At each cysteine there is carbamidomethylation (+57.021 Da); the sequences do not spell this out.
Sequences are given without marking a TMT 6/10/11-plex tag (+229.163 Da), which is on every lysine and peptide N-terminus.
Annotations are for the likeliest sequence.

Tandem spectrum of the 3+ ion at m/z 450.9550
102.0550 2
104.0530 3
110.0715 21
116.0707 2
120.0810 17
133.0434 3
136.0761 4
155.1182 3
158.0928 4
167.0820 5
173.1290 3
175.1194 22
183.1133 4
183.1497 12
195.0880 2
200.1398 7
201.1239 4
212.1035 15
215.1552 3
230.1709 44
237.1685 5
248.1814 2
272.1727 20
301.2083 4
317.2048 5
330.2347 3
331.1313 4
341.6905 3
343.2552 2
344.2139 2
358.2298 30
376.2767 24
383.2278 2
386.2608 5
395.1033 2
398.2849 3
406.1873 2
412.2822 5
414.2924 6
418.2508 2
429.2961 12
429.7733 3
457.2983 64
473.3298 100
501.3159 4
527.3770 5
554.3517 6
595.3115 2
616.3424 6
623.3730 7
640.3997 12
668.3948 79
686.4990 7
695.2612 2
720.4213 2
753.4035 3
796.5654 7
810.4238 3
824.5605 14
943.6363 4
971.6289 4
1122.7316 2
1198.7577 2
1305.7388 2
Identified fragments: 473.3298 y2, 668.3948 b4, 457.2983 b2, 230.1709 intact tag, 358.2298 b1, 376.2767 y1, 212.1035 PN internal, 640.3997 a4, 554.3517 b3, 237.1685 y2(2+), 330.2347 a1
Potential peptides:
  QVPNPLPK (almost certain, 98%)
Molecular formula: C57[13C]8H109N13[15N]2O15; Monoisotopic mass: 1349.8437 Da; Share of listed intensity explained: 57%; Protein: Huntingtin-interacting protein 1 (HIP1, O00291); Location: 10-17; Measured neutral mass: 1349.843 Da

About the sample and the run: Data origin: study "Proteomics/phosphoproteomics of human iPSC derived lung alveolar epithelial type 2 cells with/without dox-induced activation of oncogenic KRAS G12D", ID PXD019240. Sample origin: Homo sapiens. The sample: strain: iPSC line with NKX2-1 GFP and SFTPC tdTomato reporters; material: iPSC-derived alveolar epithelial type 2 cells; genotype: doxycycline-inducible KRAS G12D in AAVS1; extract: whole proteome; tmt mix: doxycycline vs vehicle. Proteins were cut into peptides with trypsin. The experiment used Q Exactive HF-X as its mass spectrometer. Where isotope peaks gave a fragment's charge, it was converted to its singly charged m/z.